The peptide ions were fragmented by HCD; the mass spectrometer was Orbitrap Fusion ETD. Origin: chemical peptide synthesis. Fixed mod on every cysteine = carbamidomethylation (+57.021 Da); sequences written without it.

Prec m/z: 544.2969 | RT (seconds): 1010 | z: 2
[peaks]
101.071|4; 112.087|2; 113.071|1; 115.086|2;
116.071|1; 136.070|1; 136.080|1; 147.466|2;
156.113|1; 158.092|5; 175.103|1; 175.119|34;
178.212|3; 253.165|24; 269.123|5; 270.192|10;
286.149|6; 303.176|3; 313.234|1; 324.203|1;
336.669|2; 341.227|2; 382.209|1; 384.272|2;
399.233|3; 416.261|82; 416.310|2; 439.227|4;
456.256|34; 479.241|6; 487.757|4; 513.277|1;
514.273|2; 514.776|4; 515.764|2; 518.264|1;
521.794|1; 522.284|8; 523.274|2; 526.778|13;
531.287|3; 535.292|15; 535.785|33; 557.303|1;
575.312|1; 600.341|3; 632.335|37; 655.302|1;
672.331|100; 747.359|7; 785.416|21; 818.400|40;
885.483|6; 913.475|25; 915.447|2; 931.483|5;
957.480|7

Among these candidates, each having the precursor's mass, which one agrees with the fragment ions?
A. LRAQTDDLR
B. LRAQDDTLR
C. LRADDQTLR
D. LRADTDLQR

Option D. In terms of matched b and y ions, the counts are 8 for A, 7 for B, 10 for C and 16 for D.

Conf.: 99%
Peak annotations:
672.331 b6
416.261 y3
818.400 y7
632.335 y5
456.256 b4
175.119 y1
535.785 parent-NH3++
913.475 b8
253.165 b2-NH3
785.416 b7
535.292 parent-H2O++
270.192 b2
747.359 y6
957.480 y8-NH3
885.483 a8
479.241 y8-NH3++
286.149 y2-NH3
158.092 y1-NH3
101.071 immonium Q
487.757 y8++
439.227 b4-NH3
303.176 y2
531.287 y4
399.233 y3-NH3
112.087 immonium R-NH3
336.669 b6++
341.227 b3
655.302 b6-NH3
557.303 b5
513.277 y4-H2O
324.203 b3-NH3
313.234 a3